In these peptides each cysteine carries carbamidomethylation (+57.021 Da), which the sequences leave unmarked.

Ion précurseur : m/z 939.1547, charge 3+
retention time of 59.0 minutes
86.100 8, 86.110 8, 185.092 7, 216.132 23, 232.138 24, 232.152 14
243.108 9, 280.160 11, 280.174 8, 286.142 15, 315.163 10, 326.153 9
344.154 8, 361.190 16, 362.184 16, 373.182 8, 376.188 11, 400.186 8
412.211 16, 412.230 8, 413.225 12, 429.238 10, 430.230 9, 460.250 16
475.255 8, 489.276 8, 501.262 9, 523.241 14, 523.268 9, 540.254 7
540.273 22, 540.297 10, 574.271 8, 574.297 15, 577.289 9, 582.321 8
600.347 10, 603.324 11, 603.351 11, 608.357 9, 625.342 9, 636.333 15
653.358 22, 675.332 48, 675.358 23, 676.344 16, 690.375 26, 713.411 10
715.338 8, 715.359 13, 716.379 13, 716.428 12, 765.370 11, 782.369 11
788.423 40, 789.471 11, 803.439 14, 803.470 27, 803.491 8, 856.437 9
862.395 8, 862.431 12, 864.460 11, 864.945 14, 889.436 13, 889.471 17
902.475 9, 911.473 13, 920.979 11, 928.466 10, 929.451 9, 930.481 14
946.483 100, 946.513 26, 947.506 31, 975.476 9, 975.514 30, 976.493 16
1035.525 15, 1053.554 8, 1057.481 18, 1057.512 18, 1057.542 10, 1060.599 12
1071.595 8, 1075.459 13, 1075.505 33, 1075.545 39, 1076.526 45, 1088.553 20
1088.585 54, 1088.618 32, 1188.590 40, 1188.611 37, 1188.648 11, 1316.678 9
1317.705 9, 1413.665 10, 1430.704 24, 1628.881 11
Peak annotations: {"y2": 232.138, "y3": 361.190, "y4": 460.250, "y5": 574.297, "y6": 675.332, "y7": 788.423, "y8": 889.471, "y9": 946.483, "y10": 1075.545, "y11": 1188.611, "y12": 1316.678, "y13": 1430.704, "y16++": 864.460, "y17++": 920.979, "b3": 286.142, "b5": 501.262, "b6": 600.347, "b7": 715.359, "b8": 862.431, "b9": 975.514, "b10": 1088.585, "y3-NH3": 344.154, "y9-H2O": 928.466, "y9-NH3": 929.451, "y10-H2O": 1057.542, "b6-H2O": 582.321, "a10": 1060.599, "internal SLN": 315.163, "internal DFI": 376.188, "internal SKVD": 430.230, "internal VDFI": 475.255, "internal PSLNQ": 540.273, "internal PSLNQL": 653.358}
Matches:
1. DAVSKVDFILPSLNQLEGTITNVEGR	weak
2. DAVSKVDFILPSLNQIEGTITNVEGR	weak
The sequence fits with Ile and with Leu.
Measured neutral mass: 2814.442 Da

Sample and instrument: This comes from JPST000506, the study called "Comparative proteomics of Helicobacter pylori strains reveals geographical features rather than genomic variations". Proteins were cut into peptides with trypsin.